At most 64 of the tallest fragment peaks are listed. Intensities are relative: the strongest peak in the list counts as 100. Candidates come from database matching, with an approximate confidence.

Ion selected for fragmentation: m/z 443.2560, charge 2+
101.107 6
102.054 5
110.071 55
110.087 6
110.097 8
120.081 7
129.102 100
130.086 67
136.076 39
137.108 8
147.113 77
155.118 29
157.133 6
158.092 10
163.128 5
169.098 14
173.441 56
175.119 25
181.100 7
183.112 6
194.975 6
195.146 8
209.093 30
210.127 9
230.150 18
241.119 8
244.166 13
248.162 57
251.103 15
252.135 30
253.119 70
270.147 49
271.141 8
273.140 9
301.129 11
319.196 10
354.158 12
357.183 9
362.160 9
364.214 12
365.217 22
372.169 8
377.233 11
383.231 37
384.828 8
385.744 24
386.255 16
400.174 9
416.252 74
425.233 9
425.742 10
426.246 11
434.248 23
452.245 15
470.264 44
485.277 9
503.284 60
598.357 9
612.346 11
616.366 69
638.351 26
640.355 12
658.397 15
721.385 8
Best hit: [Delta:H(2)C(2)]-DKLSPATK (90%)
Theoretical neutral mass: 884.4967 Da; Share of listed intensity explained: 61%; Bonds covered: 6 of 7; Protein match: Histidine ammonia-lyase 1 (hutH1, Q8RFC2); Position in protein: 461-468; Precursor neutral mass: 884.497 Da; Order taken from the database: D1-K2
Peak labels:
- y1, 147.113
- y2, 248.162
- y3, 319.196
- y4, 416.252
- y5, 503.284
- y6, 616.366
- b2, 270.147
- b3, 383.231
- b4, 470.264
- b6, 638.351
- y1-H2O, 129.102
- y1-NH3, 130.086
- y2-H2O, 230.150
- y5-H2O, 485.277
- y6-H2O, 598.357
- b2-H2O, 252.135
- b2-NH3, 253.119
- b3-H2O, 365.217
- b4-H2O, 452.245
- b7-H2O, 721.385
- parent-H2O++, 434.248
- internal-PA, 169.098
- imm. K, 101.107

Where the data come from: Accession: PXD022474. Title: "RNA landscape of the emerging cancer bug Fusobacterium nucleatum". Organism: Fusobacterium nucleatum subsp. nucleatum ATCC 23726. Sample details: strain: ATCC 23726. The peptides result from digestion with trypsin. Spectra were recorded on Orbitrap Fusion using HCD fragmentation.